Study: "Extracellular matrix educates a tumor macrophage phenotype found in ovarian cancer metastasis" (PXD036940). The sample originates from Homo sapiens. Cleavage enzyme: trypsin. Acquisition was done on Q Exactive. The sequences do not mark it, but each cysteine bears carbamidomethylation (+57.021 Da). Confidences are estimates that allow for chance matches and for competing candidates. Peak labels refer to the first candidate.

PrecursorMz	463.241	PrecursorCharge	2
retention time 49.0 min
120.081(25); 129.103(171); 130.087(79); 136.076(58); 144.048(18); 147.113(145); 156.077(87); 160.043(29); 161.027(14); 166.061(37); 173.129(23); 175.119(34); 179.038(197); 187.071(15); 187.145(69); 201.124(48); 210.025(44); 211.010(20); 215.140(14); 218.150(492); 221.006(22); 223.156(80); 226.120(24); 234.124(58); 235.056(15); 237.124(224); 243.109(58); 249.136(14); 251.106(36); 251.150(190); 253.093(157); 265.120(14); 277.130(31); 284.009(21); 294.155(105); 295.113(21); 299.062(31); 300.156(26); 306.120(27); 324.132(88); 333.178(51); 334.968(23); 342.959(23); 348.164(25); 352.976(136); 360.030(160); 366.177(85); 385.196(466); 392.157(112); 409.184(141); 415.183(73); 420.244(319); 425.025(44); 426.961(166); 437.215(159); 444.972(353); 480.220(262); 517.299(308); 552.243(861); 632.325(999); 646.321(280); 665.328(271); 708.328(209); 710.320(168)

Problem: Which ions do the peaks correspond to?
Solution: 147.11 -> y1, 218.15 -> y2, 333.18 -> y3, 517.30 -> y5, 632.33 -> y6, 385.20 -> y7++, 294.16 -> b2, 409.18 -> b3, 480.22 -> b4, 708.33 -> b6, 130.09 -> y1-NH3, 201.12 -> y2-NH3, 129.10 -> a1, 187.07 -> DA internal, 253.09 -> HD internal, 300.16 -> DAL internal, 324.13 -> HDA internal, 415.18 -> DALD internal, 437.22 -> HDAL internal

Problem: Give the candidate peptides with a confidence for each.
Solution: [Carbamyl]-LHDALDAK
Reliability: good